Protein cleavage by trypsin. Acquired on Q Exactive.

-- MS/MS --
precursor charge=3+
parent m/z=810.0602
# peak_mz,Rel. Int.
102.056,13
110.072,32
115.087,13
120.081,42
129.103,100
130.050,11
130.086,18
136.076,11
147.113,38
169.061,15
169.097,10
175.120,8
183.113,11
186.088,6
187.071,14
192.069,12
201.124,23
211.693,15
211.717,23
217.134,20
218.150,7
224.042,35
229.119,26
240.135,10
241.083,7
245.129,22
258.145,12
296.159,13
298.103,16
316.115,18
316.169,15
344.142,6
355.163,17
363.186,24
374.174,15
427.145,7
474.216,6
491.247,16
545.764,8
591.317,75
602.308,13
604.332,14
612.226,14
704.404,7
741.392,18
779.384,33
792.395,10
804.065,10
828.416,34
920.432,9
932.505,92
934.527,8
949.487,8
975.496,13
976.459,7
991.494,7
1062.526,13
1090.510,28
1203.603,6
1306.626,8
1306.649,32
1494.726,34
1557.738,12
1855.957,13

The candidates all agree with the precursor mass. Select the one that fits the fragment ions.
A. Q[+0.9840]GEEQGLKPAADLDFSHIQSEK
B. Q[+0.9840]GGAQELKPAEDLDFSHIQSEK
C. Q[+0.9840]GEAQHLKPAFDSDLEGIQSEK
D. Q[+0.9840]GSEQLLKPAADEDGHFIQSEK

Answer: A

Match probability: 99%
Peak assignments: 129.10 = y1-H2O, 120.08 = imm(F), 147.11 = y1, 828.42 = y7, 779.38 = y14++, 110.07 = imm(H), 1090.51 = y9, 363.19 = y3, 130.09 = y1-NH3, 741.39 = y6, 316.12 = b3, 355.16 = internal-PAAD, 491.25 = y4, 298.10 = b3-H2O, 169.06 = b2-H2O, 187.07 = b2, 604.33 = y5, 612.23 = b6-H2O, 1855.96 = y17, 602.31 = y10++, 975.50 = y8, 102.06 = a1, 258.15 = y2-H2O, 804.07 = precursor-H2O+++, 240.14 = internal-PAA, 545.76 = y9++, 427.15 = b4-H2O, 1203.60 = y10, 474.22 = y4-NH3